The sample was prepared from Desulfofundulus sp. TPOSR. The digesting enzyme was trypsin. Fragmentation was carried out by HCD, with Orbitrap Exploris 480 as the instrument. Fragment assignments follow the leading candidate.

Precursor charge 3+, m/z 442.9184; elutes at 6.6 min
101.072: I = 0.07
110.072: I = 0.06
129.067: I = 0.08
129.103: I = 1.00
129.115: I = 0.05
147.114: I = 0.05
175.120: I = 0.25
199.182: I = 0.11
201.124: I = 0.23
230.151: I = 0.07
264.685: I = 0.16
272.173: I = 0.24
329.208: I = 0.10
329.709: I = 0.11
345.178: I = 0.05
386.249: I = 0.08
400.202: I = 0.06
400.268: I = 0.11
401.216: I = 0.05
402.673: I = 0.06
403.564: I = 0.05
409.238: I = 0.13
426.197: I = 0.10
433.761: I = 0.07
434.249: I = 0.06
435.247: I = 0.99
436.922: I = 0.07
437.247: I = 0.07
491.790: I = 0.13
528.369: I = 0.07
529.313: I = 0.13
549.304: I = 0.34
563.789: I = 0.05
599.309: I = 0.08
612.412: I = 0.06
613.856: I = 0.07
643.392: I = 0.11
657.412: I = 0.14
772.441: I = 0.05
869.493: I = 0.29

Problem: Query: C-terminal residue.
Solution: Arginine [R].

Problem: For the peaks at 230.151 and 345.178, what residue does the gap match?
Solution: It works out to 115.027, which fits aspartate (D) (residue mass 115.027).

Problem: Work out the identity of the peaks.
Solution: 175.120 = y1, 272.173 = y2, 400.268 = y3, 528.369 = y4, 264.685 = y4++, 643.392 = y5, 772.441 = y6, 869.493 = y7, 435.247 = y7++, 491.790 = y8++, 549.304 = y9++, 409.238 = y10+++, 230.151 = b2, 345.178 = b3, 437.247 = prec-NH3+++, 129.115 = immonium R

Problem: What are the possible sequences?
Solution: TKDIPEDKKPR (almost certain)